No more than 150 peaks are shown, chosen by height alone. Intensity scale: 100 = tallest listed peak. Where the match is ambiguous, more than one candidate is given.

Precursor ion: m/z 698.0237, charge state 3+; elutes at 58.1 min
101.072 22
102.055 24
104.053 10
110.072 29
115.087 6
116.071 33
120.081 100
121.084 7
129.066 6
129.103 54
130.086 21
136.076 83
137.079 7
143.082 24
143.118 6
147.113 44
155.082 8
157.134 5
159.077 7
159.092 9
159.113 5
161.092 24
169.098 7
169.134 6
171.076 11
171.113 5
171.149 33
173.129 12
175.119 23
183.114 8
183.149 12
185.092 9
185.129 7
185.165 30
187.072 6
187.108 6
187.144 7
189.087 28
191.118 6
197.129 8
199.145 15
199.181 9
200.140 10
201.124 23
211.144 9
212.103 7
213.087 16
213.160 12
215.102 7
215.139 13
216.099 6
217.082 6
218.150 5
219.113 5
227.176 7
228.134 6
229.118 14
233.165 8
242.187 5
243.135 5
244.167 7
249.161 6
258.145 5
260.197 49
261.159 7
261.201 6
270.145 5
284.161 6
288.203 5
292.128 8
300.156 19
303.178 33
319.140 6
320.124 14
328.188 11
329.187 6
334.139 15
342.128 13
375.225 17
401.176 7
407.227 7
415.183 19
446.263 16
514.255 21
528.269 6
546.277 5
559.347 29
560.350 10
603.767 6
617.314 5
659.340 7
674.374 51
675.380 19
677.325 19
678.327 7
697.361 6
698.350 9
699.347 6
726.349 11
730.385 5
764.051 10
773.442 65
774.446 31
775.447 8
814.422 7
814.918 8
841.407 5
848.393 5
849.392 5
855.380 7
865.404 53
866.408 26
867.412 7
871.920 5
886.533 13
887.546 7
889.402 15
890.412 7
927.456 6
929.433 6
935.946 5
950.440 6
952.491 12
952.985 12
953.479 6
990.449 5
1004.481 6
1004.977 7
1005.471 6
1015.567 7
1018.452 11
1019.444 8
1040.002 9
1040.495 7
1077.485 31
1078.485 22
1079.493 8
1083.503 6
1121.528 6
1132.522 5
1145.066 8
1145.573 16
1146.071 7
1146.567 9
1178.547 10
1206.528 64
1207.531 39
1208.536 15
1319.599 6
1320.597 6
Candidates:
1. STYIREDPDEIVDLADLK (confidence 0.99)
Modified residues: none | Share of listed intensity explained: 49% | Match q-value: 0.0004 | Precursor neutral mass: 2091.049 Da | Residues the ladder does not order: S1-T2, Y3-I4, R5-D7, P8-D9
Annotated peaks: {"102.055": "Imm-E", "129.103": "y1-18", "130.086": "y1-17", "136.076": "Imm-Y", "137.079": "Imm-Y 13C", "147.113": "y1", "161.092": "a2", "171.076": "b2-18", "189.087": "b2", "242.187": "y2-18", "260.197": "y2", "261.201": "y2 13C", "300.156": "internal DLA", "328.188": "internal IVD", "334.139": "b3-18", "342.128": "internal EDP", "375.225": "y3", "401.176": "internal RED", "415.183": "internal DLAD", "446.263": "y4", "559.347": "y5", "560.350": "y5 13C", "603.767": "b10(2+)", "674.374": "y6", "675.380": "y6 13C", "773.442": "y7", "774.446": "y7 13C", "775.447": "y7 13C2", "814.422": "y14(2+)", "814.918": "y14(2+) 13C", "865.404": "b7", "866.408": "b7 13C", "867.412": "b7 13C2", "886.533": "y8", "952.491": "y16(2+)", "952.985": "y16(2+) 13C", "953.479": "y16(2+) 13C2", "1015.567": "y9", "1077.485": "b9", "1078.485": "b9 13C", "1079.493": "b9 13C2", "1206.528": "b10", "1207.531": "b10 13C", "1208.536": "b10 13C2", "1319.599": "b11", "1320.597": "b11 13C"}

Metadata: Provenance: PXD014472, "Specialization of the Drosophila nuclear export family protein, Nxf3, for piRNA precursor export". The sample material stems from Drosophila melanogaster. Ovaries from about 100 w1118 flies lysed in RIPA buffer, Nxf3 immunoprecipitated with an antibody on protein A/G magnetic beads, trypsin-digested on beads, analysed on a Q Exactive HF and searched with SequestHT in Proteome Discoverer 2.2. Sample details: strain: w1118; material: ovary; genotype: wild type (control); time: 3-5 days old; treatment: Nxf3 immunoprecipitation; extract: anti-Nxf3 immunoprecipitate, on-bead trypsin digest. Digestion: trypsin. The spectra come from Q Exactive HF, and fragmentation was by HCD.